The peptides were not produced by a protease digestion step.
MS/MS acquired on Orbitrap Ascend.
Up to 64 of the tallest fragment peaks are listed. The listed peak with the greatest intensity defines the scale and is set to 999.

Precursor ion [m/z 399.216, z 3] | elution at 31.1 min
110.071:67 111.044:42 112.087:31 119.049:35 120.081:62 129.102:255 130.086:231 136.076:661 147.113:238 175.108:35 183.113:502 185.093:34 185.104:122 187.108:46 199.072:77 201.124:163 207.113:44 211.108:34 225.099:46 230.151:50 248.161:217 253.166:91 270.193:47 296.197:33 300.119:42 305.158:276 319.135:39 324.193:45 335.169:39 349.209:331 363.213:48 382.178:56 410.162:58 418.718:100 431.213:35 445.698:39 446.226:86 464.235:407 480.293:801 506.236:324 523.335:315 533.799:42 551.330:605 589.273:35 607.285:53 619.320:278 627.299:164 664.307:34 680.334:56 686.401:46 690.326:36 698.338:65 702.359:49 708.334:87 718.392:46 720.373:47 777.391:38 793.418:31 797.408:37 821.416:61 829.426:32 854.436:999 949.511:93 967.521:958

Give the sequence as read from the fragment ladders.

The precursor ion at m/z 399.216 carries charge 3+, so its neutral mass is 1194.626 Da.

y-ion series, C-terminus onward, starting at 19.018 (water plus a proton):
y1 147.113: +128.095 = K
y2 248.161: +101.048 = T
y3 349.209: +101.048 = T
y4 464.235: +115.026 = D
y5 627.299: +163.064 = Y
y6 698.338: +71.039 = A
y7 854.436: +156.098 = R
y8 967.521: +113.085 = L/I
What remains between the final y ion and the whole peptide (MH+)? 228.11 = perhaps D + L/I, or E + V, or M + P (order unknown)

So far the sequence reads (228.11 Da)LRAYDTTK, with masses in place of the unread parts. L is written for L/I.

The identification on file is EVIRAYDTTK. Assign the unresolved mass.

Gap 228.11 -> EV (228.111)
Total: 1194.624 Da calculated, 1194.626 Da from the precursor.

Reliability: 99%
Identified fragments:
112.087: R-NH3 immonium
129.102: y1-H2O
130.086: y1-NH3
136.076: Y immonium
147.113: y1
175.108: y3^2
201.124: a2
211.108: b2-H2O
230.151: y2-H2O
248.161: y2
270.193: internal IR
324.193: b3-H2O
349.209: y3
418.718: y7-H2O^2
446.226: y4-H2O
464.235: y4
480.293: b4-H2O
506.236: internal RAYD
533.799: y9^2
551.330: b5-H2O
627.299: y5
698.338: y6
829.426: b7-H2O
854.436: y7
949.511: y8-H2O
967.521: y8